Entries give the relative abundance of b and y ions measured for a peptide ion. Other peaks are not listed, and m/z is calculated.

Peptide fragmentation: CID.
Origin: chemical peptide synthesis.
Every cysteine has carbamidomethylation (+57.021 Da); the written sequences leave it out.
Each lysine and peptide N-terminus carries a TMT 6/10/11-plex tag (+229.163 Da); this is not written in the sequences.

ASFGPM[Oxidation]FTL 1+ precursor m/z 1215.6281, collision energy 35
```text
388.239:12 b2
527.253:1 y4
535.308:51 b3
592.329:64 b4
624.306:10 y5
681.328:10 y6
689.382:6 b5
828.396:18 y7
836.417:20 b6
915.428:24 y8
983.486:68 b7
1084.533:100 b8
```

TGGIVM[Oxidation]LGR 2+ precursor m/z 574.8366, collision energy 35
```text
175.119:17 y1
232.140:6 y2
296.168:2 y5²⁺
331.218:53 b1
345.224:18 y3
381.221:1 y7²⁺
388.239:22 b2
409.731:3 y8²⁺
445.261:11 b3
492.260:13 y4
558.345:62 b4
591.328:11 y5
657.413:100 b5
704.412:4 y6
761.434:14 y7
804.449:68 b6
818.455:74 y8
917.533:34 b7
974.554:53 b8
```

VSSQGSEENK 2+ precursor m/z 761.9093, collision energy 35
```text
329.239:32 b1
376.276:43 y1
416.271:25 b2
446.732:5 y6²⁺
490.319:45 y2
503.303:20 b3
510.762:2 y7²⁺
554.278:5 y8²⁺
597.794:10 y9²⁺
619.361:32 y3
631.361:38 b4
688.383:30 b5
775.415:8 b6
835.436:20 y5
892.457:58 y6
904.457:38 b7
1020.516:12 y7
1033.500:32 b8
1107.548:27 y8
1147.543:25 b9
1194.580:100 y9
```

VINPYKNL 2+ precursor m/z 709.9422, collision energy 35
```text
329.239:9 b1
383.737:2 y4²⁺
432.263:1 y5²⁺
442.323:9 b2
489.285:39 y6²⁺
545.827:4 y7²⁺
556.366:16 b3
587.373:46 b6²⁺
603.403:9 y3
644.395:100 b7²⁺
653.418:61 b4
766.466:2 y4
816.482:2 b5
863.519:18 y5
977.562:14 y6
1090.646:15 y7
1173.740:1 b6
```

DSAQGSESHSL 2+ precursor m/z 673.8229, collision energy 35
```text
345.197:5 b1
356.193:4 y3
432.229:1 b2
443.225:8 y4
501.728:1 y10²⁺
503.266:4 b3
564.760:33 b9²⁺
572.267:4 y5
608.276:100 b10²⁺
631.325:10 b4
659.299:3 y6
688.346:3 b5
716.321:4 y7
775.378:4 b6
844.380:1 y8
904.421:19 b7
991.453:22 b8
1002.449:5 y10
```

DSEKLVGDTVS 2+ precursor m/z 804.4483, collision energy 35
```text
345.197:5 b1
516.310:10 b5²⁺
561.272:4 b3
565.845:22 b6²⁺
594.355:5 b7²⁺
632.353:12 y10²⁺
651.869:100 b8²⁺
690.367:1 y7
702.393:31 b9²⁺
751.927:42 b10²⁺
918.530:2 b4
1031.614:2 b5
1047.625:3 y8
1130.682:3 b6
1263.699:5 y10
```

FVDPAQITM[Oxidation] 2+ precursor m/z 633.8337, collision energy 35
```text
267.101:46 y2
377.239:3 b1
380.185:25 y3
476.307:8 b2
508.244:13 y4
579.281:2 y5
591.334:15 b3
676.333:10 y6
759.424:15 b5
791.360:7 y7
887.482:46 b6
890.429:5 y8
1000.567:100 b7
1101.614:35 b8
```

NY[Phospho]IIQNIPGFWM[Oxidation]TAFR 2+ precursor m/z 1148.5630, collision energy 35
```text
344.213:2 b1
393.224:2 y3
494.272:3 y4
587.243:8 b2
641.308:3 y5
700.327:16 b3
798.903:1 y13²⁺
813.411:24 b4
827.387:7 y6
855.445:2 y14²⁺
941.469:22 b5
974.455:5 y7
976.960:6 y15²⁺
1031.477:6 y8
1055.512:57 b6
1128.530:100 y9
1168.596:92 b7
1241.614:13 y10
1265.649:4 b8
1322.671:5 b9
1355.656:12 y11
1469.739:10 b10
1483.715:12 y12
1596.799:7 y13
1655.818:5 b11
1709.883:4 y14
1802.854:2 b12
1952.913:3 y15
```

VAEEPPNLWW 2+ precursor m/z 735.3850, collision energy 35
```text
329.239:3 b1
391.176:30 y2
400.276:1 b2
504.261:4 y3
529.318:9 b3
618.303:6 y4
658.361:72 b4
715.356:6 y5
812.409:59 y6
941.452:6 y7
966.509:14 b7
1079.593:100 b8
1141.531:1 y9
1265.673:6 b9
```

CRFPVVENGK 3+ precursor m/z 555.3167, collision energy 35
```text
188.642:1 y1²⁺
274.174:27 y3²⁺
338.695:15 y4²⁺
347.189:14 b3²⁺
376.276:16 y1
388.229:2 y5²⁺
390.201:6 b1
395.715:6 b4²⁺
433.297:50 y2
445.249:58 b5²⁺
486.290:9 y7²⁺
494.784:58 b6²⁺
546.302:29 b2
547.340:73 y3
559.824:9 y8²⁺
616.326:43 b8²⁺
637.875:10 y9²⁺
644.837:9 b9²⁺
676.383:100 y4
693.370:5 b3
775.451:38 y5
874.520:5 y6
889.492:12 b5
971.572:16 y7
988.560:6 b6
1117.603:4 b7
1118.641:6 y8
```

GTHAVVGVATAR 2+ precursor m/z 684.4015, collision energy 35
```text
246.156:2 y2
287.192:16 b1
337.203:2 y7²⁺
347.204:7 y3
386.737:7 y8²⁺
388.239:32 b2
397.740:27 b6²⁺
418.241:16 y4
422.256:13 y9²⁺
426.250:90 b7²⁺
475.785:24 b8²⁺
490.785:13 y10²⁺
511.303:29 b9²⁺
517.309:10 y5
525.298:56 b3
541.309:13 y11²⁺
561.827:15 b10²⁺
574.331:73 y6
596.335:100 b4
597.346:46 b11²⁺
673.399:51 y7
695.404:60 b5
772.468:90 y8
794.472:63 b6
843.505:87 y9
851.494:28 b7
950.562:39 b8
980.564:73 y10
1021.599:21 b9
1081.611:26 y11
1122.647:10 b10
1193.684:21 b11
```

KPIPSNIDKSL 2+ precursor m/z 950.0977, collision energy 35
```text
551.819:1 y8²⁺
576.392:58 y3
587.428:79 b1
662.405:6 b8²⁺
684.481:3 b2
691.419:6 y4
797.565:31 b3
804.503:3 y5
841.034:30 b9²⁺
884.550:27 b10²⁺
918.546:5 y6
981.650:2 b5
1005.578:1 y7
1095.693:7 b6
1102.631:47 y8
1208.777:5 b7
1215.715:1 y9
1312.767:100 y10
1323.804:59 b8
```